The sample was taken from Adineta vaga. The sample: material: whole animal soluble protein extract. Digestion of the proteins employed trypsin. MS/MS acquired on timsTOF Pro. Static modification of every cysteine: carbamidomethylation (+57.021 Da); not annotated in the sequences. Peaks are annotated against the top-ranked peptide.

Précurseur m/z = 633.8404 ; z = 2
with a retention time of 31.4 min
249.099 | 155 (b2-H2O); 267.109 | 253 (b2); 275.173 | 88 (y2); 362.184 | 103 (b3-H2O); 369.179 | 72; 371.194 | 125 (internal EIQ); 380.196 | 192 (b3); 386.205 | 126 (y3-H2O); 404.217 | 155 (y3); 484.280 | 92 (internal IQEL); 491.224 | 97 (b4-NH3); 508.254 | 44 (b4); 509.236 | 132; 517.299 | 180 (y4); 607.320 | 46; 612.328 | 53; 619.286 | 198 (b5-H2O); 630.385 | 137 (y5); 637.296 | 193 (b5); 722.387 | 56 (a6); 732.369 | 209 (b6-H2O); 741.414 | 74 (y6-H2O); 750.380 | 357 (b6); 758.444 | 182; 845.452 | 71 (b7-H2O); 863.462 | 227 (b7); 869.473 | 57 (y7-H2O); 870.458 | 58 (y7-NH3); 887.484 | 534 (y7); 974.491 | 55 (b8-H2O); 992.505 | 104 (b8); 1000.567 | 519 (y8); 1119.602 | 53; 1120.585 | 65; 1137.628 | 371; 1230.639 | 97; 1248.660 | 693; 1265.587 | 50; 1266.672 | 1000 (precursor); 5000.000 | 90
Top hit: HEIQELIEQK
Confidence: 0.70
Neutral mass: 1265.666 Da